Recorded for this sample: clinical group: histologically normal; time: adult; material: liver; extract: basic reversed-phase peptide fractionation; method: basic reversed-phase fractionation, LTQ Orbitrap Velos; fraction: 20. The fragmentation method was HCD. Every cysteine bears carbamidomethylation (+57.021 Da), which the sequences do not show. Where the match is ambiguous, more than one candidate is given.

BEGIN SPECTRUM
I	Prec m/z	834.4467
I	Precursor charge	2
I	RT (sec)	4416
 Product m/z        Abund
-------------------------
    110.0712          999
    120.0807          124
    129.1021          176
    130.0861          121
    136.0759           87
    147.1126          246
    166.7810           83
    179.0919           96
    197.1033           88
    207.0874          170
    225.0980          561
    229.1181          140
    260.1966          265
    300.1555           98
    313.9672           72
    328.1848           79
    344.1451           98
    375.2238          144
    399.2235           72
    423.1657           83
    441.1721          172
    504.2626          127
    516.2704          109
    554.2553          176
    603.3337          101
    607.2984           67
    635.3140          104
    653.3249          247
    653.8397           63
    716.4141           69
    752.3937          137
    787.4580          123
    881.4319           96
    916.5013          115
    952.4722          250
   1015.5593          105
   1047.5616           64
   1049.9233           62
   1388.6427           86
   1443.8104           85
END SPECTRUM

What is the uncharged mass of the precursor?
The value is 1666.879 Da, the product of (m/z − 1.00728) and 2.

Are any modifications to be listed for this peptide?
Yes, namely deamidation on N13.

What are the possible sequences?
1) HSTDLVVEAIVEN(+0.98)LK [near certain, 99%]

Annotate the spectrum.
147.11 is y1; 260.20 is y2; 375.22 is y3; 504.26 is y4; 603.33 is y5; 716.41 is y6; 787.46 is y7; 916.50 is y8; 1015.56 is y9; 225.10 is b2; 441.17 is b4; 554.26 is b5; 653.32 is b6; 752.39 is b7; 881.43 is b8; 952.47 is b9; 129.10 is y1-H2O; 130.09 is y1-NH3; 207.09 is b2-H2O; 423.17 is b4-H2O; 635.31 is b6-H2O; 197.10 is a2; 229.12 is internal-DL; 300.16 is internal-VEA; 328.18 is internal-DLV; 344.15 is internal-VEN(+0.98); 399.22 is internal-VVEA; 110.07 is immonium H

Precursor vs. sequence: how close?
A theoretical m/z of 834.4462 puts the error at +0.6 ppm.

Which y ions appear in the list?
y1, y2, y3, y4, y5, y6, y7, y8 and y9.

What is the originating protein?
Hydroxyacyl-coenzyme A dehydrogenase, mitochondrial (HADH, Q16836), residues 111 to 125.

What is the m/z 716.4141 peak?
Ion: y6. m/z: 716.4141. Corresponds to the last 6 residues (IVENLK), charge 1+.